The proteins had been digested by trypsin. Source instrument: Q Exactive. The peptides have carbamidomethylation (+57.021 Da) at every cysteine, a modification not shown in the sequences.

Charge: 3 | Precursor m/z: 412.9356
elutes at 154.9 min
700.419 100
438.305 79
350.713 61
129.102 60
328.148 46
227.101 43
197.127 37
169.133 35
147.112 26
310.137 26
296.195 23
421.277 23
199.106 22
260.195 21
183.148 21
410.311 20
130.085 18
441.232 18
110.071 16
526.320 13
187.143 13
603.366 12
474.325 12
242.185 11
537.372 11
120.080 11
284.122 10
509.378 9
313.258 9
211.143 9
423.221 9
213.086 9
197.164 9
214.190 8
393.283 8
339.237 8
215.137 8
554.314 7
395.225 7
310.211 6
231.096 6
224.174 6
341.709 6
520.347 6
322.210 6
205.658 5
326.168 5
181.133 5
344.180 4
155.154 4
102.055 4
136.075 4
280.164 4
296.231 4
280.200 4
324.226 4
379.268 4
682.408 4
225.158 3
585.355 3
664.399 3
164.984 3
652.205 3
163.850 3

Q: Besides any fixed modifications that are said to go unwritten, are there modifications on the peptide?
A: No, none to report.

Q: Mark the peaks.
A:
- Imm-E, 102.055
- y1-H2O, 129.102
- y1-NH3, 130.085
- y1, 147.112
- int PV-CO, 169.133
- y3(2+), 187.143
- int PV, 197.127
- int PE-CO, 199.106
- b4-NH3(2+), 211.143
- int ET-H2O, 213.086
- a2, 214.190
- int TI, 215.137
- b2-H2O, 224.174
- b2-NH3, 225.158
- int PE, 227.101
- int ET, 231.096
- b2, 242.185
- y2, 260.195
- int PVV, 296.195
- int PET-H2O, 310.137
- int LPV, 310.211
- b3-NH3, 322.210
- int VPE, 326.168
- int PET, 328.148
- b3, 339.237
- y6-H2O(2+), 341.709
- int ETI, 344.180
- y6(2+), 350.713
- a4, 410.311
- b4-NH3, 421.277
- b4, 438.305
- int PETI, 441.232
- y4, 474.325
- a5, 509.378
- b5-NH3, 520.347
- b5, 537.372
- int PETIL, 554.314
- y5-H2O, 585.355
- y5, 603.366
- y6-H2O, 682.408
- y6, 700.419

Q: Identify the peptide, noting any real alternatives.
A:
* KLPVVPETILK (confidence 0.99)

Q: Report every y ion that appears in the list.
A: y1, y2, y3, y4, y5 and y6.

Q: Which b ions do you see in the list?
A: b2, b3, b4 and b5.